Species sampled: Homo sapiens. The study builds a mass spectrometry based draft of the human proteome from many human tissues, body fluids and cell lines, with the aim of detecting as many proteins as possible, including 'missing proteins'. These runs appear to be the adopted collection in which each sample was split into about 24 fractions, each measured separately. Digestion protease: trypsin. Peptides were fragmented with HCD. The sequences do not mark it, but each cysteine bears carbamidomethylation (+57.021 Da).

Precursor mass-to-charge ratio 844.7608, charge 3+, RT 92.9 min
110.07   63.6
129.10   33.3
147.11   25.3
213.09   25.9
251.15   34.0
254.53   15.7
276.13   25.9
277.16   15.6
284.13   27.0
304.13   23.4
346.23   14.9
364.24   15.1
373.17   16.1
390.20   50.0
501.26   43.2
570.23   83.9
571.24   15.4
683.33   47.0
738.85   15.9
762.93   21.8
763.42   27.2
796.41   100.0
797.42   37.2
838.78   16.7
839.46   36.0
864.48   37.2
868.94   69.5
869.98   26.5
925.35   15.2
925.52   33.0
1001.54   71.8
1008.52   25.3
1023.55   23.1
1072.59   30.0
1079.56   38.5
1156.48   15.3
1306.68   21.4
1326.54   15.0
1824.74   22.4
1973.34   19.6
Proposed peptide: [Acetyl]-NFEHLIPDAPELIHDFLVNEK (0.90)
PTMs: acetylation on the N-terminus; Cleavages seen: 6 of 20; Protein match: Coatomer subunit beta (COPB1, P53618); Organism: Homo sapiens
Fragment assignments:
110.07,imm(H)
129.10,y1-H2O
147.11,y1
276.13,a2
284.13,int(PDA)
304.13,b2
373.17,y3-NH3
390.20,y3
501.26,y8++
570.23,b4
796.41,b6
868.94,y15++